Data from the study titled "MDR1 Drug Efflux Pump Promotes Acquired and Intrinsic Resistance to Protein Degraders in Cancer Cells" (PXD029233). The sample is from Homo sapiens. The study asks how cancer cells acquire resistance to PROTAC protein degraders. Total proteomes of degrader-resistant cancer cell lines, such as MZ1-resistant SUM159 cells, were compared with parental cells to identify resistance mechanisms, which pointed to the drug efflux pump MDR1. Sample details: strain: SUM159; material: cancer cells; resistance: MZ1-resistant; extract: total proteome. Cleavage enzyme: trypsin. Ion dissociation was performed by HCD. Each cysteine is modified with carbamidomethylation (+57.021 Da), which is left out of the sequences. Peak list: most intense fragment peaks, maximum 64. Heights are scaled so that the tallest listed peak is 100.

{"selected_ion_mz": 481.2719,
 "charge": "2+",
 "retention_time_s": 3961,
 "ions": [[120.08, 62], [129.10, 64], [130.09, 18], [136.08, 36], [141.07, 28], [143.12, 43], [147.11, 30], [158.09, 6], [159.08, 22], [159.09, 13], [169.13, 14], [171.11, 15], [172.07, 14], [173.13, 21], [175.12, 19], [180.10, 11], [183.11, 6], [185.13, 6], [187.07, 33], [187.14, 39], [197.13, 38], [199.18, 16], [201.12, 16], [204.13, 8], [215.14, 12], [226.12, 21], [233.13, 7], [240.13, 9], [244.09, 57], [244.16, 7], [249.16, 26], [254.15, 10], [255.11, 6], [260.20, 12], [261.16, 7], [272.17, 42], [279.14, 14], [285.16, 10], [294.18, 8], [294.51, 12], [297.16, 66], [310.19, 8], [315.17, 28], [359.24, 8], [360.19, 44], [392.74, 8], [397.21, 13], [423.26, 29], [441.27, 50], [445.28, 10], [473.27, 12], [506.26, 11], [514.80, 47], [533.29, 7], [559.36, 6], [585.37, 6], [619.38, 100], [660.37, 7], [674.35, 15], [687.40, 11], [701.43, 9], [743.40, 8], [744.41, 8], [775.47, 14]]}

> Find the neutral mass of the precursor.
By the relation M = (m/z − 1.00728) × 2, M is 960.529 Da.

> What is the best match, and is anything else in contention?
#1 ADGVPVYLK (prob. 99%)

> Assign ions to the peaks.
| m/z | ion |
|---|---|
| 619.38 | y5 |
| 129.10 | y1-H2O |
| 244.09 | b3 |
| 360.19 | PVY internal |
| 136.08 | imm. Y |
| 187.07 | b2 |
| 147.11 | y1 |
| 423.26 | y3 |
| 159.08 | a2 |
| 130.09 | y1-NH3 |
| 775.47 | y7 |
| 260.20 | y2 |
| 473.27 | PVYL internal |
| 254.15 | GVP internal |
| 310.19 | y5++ |

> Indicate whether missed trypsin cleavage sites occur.
None were missed.

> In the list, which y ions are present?
y1, y2, y3, y5 and y7.